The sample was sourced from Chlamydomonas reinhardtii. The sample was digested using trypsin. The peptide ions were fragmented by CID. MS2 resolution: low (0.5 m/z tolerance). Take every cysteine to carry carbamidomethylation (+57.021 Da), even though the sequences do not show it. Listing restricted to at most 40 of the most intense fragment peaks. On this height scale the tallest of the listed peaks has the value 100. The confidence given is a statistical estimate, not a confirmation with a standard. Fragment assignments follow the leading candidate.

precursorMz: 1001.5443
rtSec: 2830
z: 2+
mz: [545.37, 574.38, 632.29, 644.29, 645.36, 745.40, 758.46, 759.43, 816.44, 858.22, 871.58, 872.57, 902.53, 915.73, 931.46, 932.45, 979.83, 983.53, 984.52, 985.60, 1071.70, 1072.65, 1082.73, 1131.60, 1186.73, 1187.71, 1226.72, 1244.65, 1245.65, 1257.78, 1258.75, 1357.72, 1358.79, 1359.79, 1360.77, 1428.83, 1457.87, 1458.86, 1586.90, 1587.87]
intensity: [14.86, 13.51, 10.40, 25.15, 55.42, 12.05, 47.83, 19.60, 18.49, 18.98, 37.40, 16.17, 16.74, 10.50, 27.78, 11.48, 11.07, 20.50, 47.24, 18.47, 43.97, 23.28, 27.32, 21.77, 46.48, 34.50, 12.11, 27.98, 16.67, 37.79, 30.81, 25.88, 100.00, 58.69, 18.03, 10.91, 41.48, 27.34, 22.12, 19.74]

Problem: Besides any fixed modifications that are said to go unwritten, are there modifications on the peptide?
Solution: Modifications to report: none.

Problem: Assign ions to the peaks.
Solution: y_6+ at 574.38 | y_7+ +A at 645.36 | y_8+ +I at 758.46 | y_9+ +I at 871.58 | y_10+ +L at 984.52 | y_11+ +S at 1071.70 | y_12+ +D at 1186.73 | y_13+ +A at 1257.78 | y_14+ +T at 1358.79 | y_15+ +V at 1457.87 | y_17++ +KE at 858.22 | y_18++ +D at 915.73 | b_5+ at 545.37 | b_6+ +V at 644.29 | b_7+ +T at 745.40 | b_8+ +A at 816.44 | b_9+ +D at 931.46 | b_11+ +SL at 1131.60 | b_12+ +I at 1244.65 | b_13+ +I at 1357.72 | b_14+ +A at 1428.83 | b_12-H2O+ at 1226.72 | y_16+ or b_16+ at 1586.90 | y_8+ isotope at 759.43 | y_9+ isotope at 872.57 | b_9+ isotope at 932.45 | y_10+ isotope at 985.60 | y_11+ isotope at 1072.65 | y_12+ isotope at 1187.71 | b_12+ isotope at 1245.65 | y_13+ isotope at 1258.75 | y_14+ isotope at 1359.79 | y_15+ isotope at 1458.86

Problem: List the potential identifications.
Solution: TADKEVTADSLIIATGAVAR (0.99)

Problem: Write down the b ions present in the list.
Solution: b5, b6, b7, b8, b9, b11, b12, b13 and b14.